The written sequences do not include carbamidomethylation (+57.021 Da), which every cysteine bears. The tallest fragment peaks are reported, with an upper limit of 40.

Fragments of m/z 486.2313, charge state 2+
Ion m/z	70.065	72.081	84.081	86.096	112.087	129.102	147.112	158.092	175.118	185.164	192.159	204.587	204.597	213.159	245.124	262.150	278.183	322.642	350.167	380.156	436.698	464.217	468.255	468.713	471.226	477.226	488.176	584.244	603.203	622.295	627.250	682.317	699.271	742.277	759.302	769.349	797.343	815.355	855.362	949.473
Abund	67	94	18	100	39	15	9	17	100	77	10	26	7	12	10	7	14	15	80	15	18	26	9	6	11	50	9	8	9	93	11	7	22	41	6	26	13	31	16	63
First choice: VIDGATMSR + a sodium ion in place of a proton (+21.982 Da) (site open) (90%)
Taxon: Mus musculus
Observed mass: 970.448 Da
Assignments:
  72.08 imm(V)
  86.10 imm(L/I)
  112.09 imm(R-NH3)
  158.09 y1-NH3
  175.12 y1
  185.16 a2
  213.16 b2
  245.12 y2-NH3
  262.15 y2
  350.17 b3
  380.16 y7++
  436.70 y8++
  477.23 parent-H2O++
  622.30 y6
  742.28 y7-NH3
  759.30 y7
  769.35 a8
  797.34 b8
  855.36 y8-NH3

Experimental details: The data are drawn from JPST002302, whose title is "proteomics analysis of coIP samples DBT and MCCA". Sample source (organism): Mus musculus. Experimental condition: genotype: wild type; treatment: anti-DBT antibody pull-down. The protease used was trypsin. Peptides were fragmented with HCD and the spectra were recorded on Q Exactive.